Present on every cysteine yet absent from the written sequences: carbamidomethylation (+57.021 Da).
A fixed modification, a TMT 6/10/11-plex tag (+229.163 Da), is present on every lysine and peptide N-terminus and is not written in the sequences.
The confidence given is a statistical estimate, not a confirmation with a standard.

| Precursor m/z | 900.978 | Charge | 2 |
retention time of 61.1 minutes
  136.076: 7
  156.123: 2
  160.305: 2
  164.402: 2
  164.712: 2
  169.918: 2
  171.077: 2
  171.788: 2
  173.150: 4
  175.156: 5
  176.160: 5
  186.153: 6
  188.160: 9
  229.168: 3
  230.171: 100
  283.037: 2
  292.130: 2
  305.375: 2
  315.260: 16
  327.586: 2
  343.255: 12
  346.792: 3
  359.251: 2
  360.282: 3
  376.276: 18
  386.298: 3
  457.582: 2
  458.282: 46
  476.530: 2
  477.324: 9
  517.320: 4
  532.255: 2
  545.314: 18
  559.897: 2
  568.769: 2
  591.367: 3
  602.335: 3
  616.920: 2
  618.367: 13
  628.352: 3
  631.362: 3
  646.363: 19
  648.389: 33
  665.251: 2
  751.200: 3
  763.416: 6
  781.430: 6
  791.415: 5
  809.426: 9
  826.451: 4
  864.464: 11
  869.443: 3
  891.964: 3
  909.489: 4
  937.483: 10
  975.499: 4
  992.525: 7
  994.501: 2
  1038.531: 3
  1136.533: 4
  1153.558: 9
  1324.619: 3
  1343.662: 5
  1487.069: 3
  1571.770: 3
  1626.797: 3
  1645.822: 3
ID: LDSTYQTN[+0.9840]GNTK, secure
Modified residues: deamidation on N8
Formula: C71[13C]8H127N17[15N]2O28
Calculated mass: 1799.9307 Da
Source protein: Torsin-1A-interacting protein 1 (Tor1aip1, Q921T2)
Location: 204-215
Organism: Mus musculus
Order taken from the database: none
Peak labels:
* 136.08 = imm Y
* 230.17 = intact tag
* 292.13 = int(YQ)
* 315.26 = a1+
* 343.26 = b1+
* 359.25 = y1-NH3+
* 376.28 = y1+
* 458.28 = b2+
* 477.32 = y2+
* 517.32 = a3+
* 545.31 = b3+
* 591.37 = y3+
* 618.37 = a4+
* 628.35 = b4-H2O+
* 631.36 = y4-NH3+
* 646.36 = b4+
* 648.39 = y4+
* 763.42 = y5+
* 781.43 = a5+
* 791.42 = b5-H2O+
* 809.43 = b5+
* 864.46 = y6+
* 891.96 = p-H2O++
* 909.49 = a6+
* 937.48 = b6+
* 975.50 = y7-NH3+
* 992.53 = y7+
* 1038.53 = b7+
* 1136.53 = b8-NH3+
* 1153.56 = b8+
* 1324.62 = b10+
* 1343.66 = y10+

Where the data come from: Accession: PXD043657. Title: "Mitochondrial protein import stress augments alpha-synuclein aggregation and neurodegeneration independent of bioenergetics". The sample comes from Mus musculus. Sample details: material: spinal cord, Triton X-100 insoluble fraction; extract: 0.5% Triton X-100 insoluble fraction. Proteins were proteolysed with trypsin. Measurements were performed with Orbitrap Fusion Lumos as the instrument.